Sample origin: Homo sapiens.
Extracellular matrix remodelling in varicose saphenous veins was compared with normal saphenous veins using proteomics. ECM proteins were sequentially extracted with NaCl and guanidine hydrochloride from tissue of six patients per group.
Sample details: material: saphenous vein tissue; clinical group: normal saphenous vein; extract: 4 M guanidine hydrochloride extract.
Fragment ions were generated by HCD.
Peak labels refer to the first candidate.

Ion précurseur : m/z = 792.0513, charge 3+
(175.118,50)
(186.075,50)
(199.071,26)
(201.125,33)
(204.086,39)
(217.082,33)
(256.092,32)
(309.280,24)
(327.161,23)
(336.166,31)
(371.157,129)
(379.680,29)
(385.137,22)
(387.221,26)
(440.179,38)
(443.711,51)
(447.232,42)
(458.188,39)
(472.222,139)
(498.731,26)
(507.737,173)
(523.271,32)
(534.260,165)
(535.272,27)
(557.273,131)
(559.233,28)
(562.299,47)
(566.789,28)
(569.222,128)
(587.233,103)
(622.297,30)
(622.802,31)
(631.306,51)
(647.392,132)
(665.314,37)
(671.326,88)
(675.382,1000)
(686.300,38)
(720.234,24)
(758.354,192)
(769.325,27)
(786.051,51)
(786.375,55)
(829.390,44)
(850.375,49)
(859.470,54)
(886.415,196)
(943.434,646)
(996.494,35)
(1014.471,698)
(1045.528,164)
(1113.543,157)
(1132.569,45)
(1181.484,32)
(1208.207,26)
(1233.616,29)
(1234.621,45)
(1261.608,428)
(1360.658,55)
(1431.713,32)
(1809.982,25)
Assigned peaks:
y(1) 175.118
int. ES-H2O 199.071
int. ES 217.082
y(6)-H2O²⁺ 327.161
y(6)²⁺ 336.166
int. PSGE 371.157
y(7)²⁺ 379.680
y(9)²⁺ 443.711
y(4) 447.232
int. PSGES 458.188
y(10)²⁺ 472.222
y(11)-H2O²⁺ 498.731
y(11)²⁺ 507.737
b(9)²⁺ 523.271
y(5) 534.260
y(12)²⁺ 557.273
b(4) 562.299
b(10)²⁺ 566.789
int. PSGESE 587.233
b(11)-H2O²⁺ 622.297
b(11)-NH3²⁺ 622.802
b(11)²⁺ 631.306
a(5) 647.392
y(14)²⁺ 665.314
y(6) 671.326
b(5) 675.382
y(7) 758.354
precursor-H2O³⁺ 786.051
precursor-NH3³⁺ 786.375
y(8) 829.390
y(18)²⁺ 850.375
b(7) 859.470
y(9) 886.415
y(10) 943.434
y(11) 1014.471
b(9) 1045.528
y(12) 1113.543
b(10) 1132.569
a(11) 1233.616
b(11) 1261.608
b(12) 1360.658
b(13) 1431.713
Peptide: RELYIPSGESEVAGGASHSSGQR (prob. 99%)
Modified residues: none
Monoisotopic mass: 2373.1309 Da
Backbone bonds with an ion: 15 of 22
From protein: Synemin (SYNM, O15061)
Location: 1071-1093
Species: Homo sapiens
Precursor neutral mass: 2373.132 Da
Residues whose order the peaks leave open: R1-Y4, P6-S7, G8-E9, S20-Q22